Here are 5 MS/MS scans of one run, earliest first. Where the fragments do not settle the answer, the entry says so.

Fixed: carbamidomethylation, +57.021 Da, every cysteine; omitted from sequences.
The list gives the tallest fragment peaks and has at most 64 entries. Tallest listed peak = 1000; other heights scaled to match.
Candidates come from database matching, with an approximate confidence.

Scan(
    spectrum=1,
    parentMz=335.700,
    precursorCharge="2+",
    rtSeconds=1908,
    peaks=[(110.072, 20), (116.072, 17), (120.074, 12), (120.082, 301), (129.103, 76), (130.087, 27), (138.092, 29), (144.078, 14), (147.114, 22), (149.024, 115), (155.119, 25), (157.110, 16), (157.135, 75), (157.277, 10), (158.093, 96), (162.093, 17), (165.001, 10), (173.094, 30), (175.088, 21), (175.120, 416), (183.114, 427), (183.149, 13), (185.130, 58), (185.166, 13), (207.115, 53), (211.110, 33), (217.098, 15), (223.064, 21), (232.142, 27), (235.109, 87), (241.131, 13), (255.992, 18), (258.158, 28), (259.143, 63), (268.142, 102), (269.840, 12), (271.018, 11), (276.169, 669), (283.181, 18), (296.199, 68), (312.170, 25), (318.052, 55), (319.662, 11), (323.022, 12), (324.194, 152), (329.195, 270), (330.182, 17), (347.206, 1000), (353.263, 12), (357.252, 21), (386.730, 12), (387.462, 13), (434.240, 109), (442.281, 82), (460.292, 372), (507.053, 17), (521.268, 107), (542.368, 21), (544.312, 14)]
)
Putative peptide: (-17.03)-QVLATR
Reliability: 90%
Also possible: none in contention
Fragment annotation: 347.206 is y3; 276.169 is y2; 183.114 is a2; 175.120 is y1; 460.292 is y4; 329.195 is y3-H2O; 324.194 is b3; 158.093 is y1-NH3; 442.281 is y4-H2O; 157.135 is internal LA-CO; 296.199 is a3; 259.143 is y2-NH3; 185.130 is internal LA; 211.110 is b2; 173.094 is internal AT; 258.158 is y2-H2O; 330.182 is y3-NH3; 157.110 is y1-H2O

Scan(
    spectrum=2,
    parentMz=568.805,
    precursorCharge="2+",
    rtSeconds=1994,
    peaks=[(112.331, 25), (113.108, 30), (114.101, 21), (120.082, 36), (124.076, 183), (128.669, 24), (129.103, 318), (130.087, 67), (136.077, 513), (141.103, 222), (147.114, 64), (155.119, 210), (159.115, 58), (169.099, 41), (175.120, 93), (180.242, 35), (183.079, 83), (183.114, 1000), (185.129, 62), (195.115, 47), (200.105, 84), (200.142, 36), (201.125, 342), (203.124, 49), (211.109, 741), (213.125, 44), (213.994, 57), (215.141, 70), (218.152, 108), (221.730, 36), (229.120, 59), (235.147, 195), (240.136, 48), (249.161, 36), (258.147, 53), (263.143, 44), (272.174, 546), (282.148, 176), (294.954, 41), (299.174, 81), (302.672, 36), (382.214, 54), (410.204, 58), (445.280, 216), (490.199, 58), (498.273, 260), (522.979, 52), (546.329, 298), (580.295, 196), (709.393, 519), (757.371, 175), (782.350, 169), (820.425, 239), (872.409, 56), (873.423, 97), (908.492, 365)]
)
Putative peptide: (+42.01)-SVAQYTGGIAK
Reliability: 99%
Also possible: none in contention
Fragment annotation: 211.109 is b2-H2O; 709.393 is y7; 136.077 is immonium Y; 908.492 is y9; 201.125 is a2; 129.103 is y1-H2O; 546.329 is y6; 820.425 is y8-NH3; 445.280 is y5; 282.148 is b3-H2O; 218.152 is y2; 200.105 is internal AQ; 299.174 is internal VAQ; 130.087 is y1-NH3; 147.114 is y1; 185.129 is internal IA; 229.120 is b2; 410.204 is b4-H2O; 200.142 is y2-H2O

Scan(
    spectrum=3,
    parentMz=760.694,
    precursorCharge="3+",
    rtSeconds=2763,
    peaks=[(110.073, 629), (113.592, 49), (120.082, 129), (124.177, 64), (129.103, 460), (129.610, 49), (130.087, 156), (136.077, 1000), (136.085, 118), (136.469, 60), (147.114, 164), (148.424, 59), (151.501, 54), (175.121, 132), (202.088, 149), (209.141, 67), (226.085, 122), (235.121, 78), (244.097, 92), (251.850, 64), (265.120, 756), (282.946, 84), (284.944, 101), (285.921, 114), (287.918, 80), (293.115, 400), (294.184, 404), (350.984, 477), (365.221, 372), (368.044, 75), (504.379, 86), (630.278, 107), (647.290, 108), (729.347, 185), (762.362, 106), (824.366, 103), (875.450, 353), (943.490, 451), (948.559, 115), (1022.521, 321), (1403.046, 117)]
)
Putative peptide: YENEKNNGTAHFLEHMAFK
Reliability: 90%
Also possible: none in contention
Fragment annotation: 136.077 is immonium Y; 265.120 is a2; 110.073 is immonium H; 129.103 is y1-H2O; 294.184 is y2; 293.115 is b2; 365.221 is y3; 875.450 is y7; 1022.521 is y8; 147.114 is y1; 130.087 is y1-NH3; 120.082 is immonium F; 226.085 is internal EN-H2O; 762.362 is y6; 244.097 is internal EN

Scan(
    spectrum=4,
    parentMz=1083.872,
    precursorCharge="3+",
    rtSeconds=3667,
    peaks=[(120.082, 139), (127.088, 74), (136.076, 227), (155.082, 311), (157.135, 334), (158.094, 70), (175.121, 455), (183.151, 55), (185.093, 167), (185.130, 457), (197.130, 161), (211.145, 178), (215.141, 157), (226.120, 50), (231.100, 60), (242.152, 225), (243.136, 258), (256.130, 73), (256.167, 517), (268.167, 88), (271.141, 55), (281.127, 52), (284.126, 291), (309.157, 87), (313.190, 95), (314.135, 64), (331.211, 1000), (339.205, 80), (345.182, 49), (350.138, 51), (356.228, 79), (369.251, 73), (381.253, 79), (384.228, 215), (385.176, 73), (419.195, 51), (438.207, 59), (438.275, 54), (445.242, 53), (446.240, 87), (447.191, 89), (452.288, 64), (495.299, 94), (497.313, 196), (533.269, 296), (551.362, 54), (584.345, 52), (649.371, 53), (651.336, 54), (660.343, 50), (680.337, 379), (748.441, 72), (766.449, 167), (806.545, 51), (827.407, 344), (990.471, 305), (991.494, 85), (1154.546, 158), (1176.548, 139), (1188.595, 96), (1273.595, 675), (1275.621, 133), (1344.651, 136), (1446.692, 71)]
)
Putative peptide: ALALGASTVMM(+15.99)GSLLAATTEAPGEYFFSDGVR
Reliability: 45%
Also possible: ALALGASTVM(+15.99)MGSLLAATTEAPGEYFFSDGVR (confidence 45%)
Same sequence; the site is what is uncertain.
Fragment annotation for the first candidate: 331.211 is y3; 1273.595 is y11; 256.167 is b3; 185.130 is b2; 175.121 is y1; 680.337 is y6; 827.407 is y7; 157.135 is a2; 155.082 is internal PG; 990.471 is y8; 533.269 is y5; 284.126 is internal PGE; 136.076 is immonium Y; 242.152 is internal ALG; 497.313 is b6; 766.449 is b9-H2O; 1176.548 is y10; 120.082 is immonium F; 1344.651 is y12; 1188.595 is b13-H2O; 313.190 is internal ALGA; 447.191 is internal PGEY; 446.240 is y4; 127.088 is internal PG-CO; 369.251 is b4; 158.094 is y1-NH3; 231.100 is internal TE; 584.345 is b7; 350.138 is internal GEY; 226.120 is internal APG; 345.182 is internal AATT

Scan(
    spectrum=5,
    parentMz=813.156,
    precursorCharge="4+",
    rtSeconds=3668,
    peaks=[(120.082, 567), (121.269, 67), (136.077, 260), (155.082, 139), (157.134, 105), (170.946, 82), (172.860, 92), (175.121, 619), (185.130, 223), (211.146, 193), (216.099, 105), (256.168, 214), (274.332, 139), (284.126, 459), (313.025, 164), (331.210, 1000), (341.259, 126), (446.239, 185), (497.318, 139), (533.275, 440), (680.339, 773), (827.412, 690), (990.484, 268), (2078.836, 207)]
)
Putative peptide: ALALGASTVM(+15.99)MGSLLAATTEAPGEYFFSDGVR
Reliability: 45%
Also possible: ALALGASTVMM(+15.99)GSLLAATTEAPGEYFFSDGVR (confidence 45%)
Same sequence; the site is what is uncertain.
Fragment annotation for the first candidate: 331.210 is y3; 680.339 is y6; 827.412 is y7; 175.121 is y1; 120.082 is immonium F; 284.126 is internal PGE; 533.275 is y5; 990.484 is y8; 136.077 is immonium Y; 185.130 is b2; 256.168 is b3; 446.239 is y4; 497.318 is b6; 155.082 is internal PG; 216.099 is internal GAS; 157.134 is a2

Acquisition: The biological material was derived from Homo sapiens. Digestion protease: trypsin. MS2 fragmentation method: HCD.